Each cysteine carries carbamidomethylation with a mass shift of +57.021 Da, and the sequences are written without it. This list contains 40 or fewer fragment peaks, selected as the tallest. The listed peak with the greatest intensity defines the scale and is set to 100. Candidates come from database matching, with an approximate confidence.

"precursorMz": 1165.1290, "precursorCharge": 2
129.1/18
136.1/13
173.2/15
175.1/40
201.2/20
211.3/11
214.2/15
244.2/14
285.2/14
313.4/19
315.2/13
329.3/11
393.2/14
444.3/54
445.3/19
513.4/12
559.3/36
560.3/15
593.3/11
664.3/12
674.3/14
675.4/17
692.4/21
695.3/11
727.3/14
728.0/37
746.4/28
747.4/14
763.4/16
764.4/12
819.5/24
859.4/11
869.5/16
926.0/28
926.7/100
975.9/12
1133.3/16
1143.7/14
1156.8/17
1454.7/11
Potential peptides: {"TVYDNVAIPLIIAGASGDDIRR": 0.90}
Elemental formula: C102H169N29O33
Precursor error: -0.1 ppm
Neutral mass: 2328.243 Da
Order not fixed by the main ion series: T1-V2, Y3-D4, I8-D18, I20-R21
Peaks accounted for:
immonium Y 136.1
a2 173.2
y1 175.1
b2 201.2
y3 444.3
y3 13C 445.3
y4 559.3
y4 13C 560.3
b5 593.3
a6 664.3
y5 or b6-H2O 674.3
b6-NH3 675.4
b6 692.4
b7-NH3 746.4
b7-NH3 13C 747.4
b7 763.4
y16^2 819.5
b8-NH3 859.4
y17^2 869.5
y18^2 926.0

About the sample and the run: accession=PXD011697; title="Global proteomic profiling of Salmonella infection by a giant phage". Recorded for this sample: organism: Salmonella enterica serovar Typhimurium; material: cells; medium: M9CA medium with glucose. Proteins were digested with trypsin. Note that the instrument was Orbitrap Fusion Lumos. Low-resolution MS/MS; allow 0.5 m/z on fragment masses.